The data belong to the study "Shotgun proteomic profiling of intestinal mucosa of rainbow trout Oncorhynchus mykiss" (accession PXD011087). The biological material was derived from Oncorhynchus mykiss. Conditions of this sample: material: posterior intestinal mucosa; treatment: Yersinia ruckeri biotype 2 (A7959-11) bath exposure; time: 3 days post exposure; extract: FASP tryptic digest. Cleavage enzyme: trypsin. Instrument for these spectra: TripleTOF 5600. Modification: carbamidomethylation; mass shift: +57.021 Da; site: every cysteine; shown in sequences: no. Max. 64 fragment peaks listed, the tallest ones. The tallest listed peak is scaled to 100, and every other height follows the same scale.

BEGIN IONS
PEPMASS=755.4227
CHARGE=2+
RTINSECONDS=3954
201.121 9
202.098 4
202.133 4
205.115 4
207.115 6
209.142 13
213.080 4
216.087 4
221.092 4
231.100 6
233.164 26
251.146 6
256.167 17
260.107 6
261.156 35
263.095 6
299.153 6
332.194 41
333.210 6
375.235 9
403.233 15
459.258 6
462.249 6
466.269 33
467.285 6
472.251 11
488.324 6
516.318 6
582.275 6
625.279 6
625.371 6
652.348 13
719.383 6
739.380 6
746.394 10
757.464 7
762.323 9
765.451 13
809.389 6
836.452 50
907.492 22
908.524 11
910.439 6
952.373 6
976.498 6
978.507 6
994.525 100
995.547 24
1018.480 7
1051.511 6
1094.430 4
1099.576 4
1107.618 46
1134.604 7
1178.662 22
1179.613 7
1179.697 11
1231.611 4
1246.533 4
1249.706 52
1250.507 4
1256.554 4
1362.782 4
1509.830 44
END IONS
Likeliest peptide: FLAALSAALADKYR
Reliability: 0.99
Elemental formula: C70H112N18O19 | Calculated mass: 1508.8351 Da | Precursor error: -2.8 ppm | Order taken from the database: A8-L9, A10-D11, K12-R14
Ion assignments:
233.164	a2
256.167	int LAA
261.156	b2
332.194	b3
375.235	a4
403.233	b4
466.269	y3
488.324	a5
516.318	b5
652.348	y5
836.452	y7
907.492	y8
994.525	y9
1107.618	y10
1178.662	y11
1249.706	y12
1362.782	y13
1509.830	p